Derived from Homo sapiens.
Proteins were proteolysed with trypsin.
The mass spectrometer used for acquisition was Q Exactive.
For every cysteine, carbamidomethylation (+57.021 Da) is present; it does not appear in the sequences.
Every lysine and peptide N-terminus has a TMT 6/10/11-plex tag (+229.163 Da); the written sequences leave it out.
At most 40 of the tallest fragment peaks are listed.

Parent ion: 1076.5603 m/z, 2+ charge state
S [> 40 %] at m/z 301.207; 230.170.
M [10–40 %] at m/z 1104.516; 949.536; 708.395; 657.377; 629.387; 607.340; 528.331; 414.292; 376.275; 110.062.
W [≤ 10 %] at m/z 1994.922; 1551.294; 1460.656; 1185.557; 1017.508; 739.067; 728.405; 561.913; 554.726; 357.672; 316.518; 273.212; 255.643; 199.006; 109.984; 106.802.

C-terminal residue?
K, lysine.

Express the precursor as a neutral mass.
Subtract 1.00728 from the m/z and multiply the result by 2: 2151.106 Da.

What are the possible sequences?
ALNEACESVIQTACK
Estimated confidence: high
Close rivals: none

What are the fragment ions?
376.275 [y1]; 607.340 [y3]; 708.395 [y4]; 949.536 [y6]; 301.207 [b1]; 414.292 [b2]; 528.331 [b3]; 657.377 [b4]; 728.405 [b5]; 1104.516 [b8]; 1185.557 [b9-18]; 273.212 [a1]; 629.387 [a4]; 230.170 [whole tag]

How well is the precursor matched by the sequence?
The calculated m/z equals 1076.5608; accordingly, the error equals -0.4 ppm.

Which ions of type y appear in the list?
y1, y3, y4 and y6.